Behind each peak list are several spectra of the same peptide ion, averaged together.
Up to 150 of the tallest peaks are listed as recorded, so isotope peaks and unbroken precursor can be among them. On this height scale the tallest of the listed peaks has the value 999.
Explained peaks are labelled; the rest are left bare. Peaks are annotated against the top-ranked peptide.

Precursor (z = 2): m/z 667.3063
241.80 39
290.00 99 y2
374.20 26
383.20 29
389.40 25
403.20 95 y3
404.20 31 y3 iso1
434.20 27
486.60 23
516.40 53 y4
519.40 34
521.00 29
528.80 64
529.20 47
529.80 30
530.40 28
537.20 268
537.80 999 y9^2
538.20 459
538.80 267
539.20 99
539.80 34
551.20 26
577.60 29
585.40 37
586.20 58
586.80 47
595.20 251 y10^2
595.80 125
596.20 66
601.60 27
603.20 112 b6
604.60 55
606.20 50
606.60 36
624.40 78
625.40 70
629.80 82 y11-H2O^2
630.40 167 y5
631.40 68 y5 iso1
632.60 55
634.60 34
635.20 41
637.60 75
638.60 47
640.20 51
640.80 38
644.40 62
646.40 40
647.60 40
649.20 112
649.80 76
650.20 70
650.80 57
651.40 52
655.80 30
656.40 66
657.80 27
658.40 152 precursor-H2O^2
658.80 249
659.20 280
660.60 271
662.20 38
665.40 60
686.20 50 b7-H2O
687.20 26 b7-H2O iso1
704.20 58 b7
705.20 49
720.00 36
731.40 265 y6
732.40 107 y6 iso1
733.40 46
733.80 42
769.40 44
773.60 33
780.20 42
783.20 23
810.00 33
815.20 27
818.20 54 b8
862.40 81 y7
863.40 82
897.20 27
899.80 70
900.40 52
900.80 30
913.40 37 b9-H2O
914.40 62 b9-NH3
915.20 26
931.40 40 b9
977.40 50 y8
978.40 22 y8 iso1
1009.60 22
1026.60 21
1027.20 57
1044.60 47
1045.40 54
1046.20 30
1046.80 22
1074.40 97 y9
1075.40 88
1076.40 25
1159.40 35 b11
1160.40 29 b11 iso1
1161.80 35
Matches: {"GSDPDMTNLLDR": "confident, 99%"}
Elemental formula: C53H88N16O22S
Calculated monoisotopic mass: 1332.5980 Da
Matched intensity: 38%
Cleavages seen: 10 of 11

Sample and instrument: Material from Danio rerio was analysed. MS/MS fragmentation: CID. MS2 resolution: low (0.5 m/z tolerance).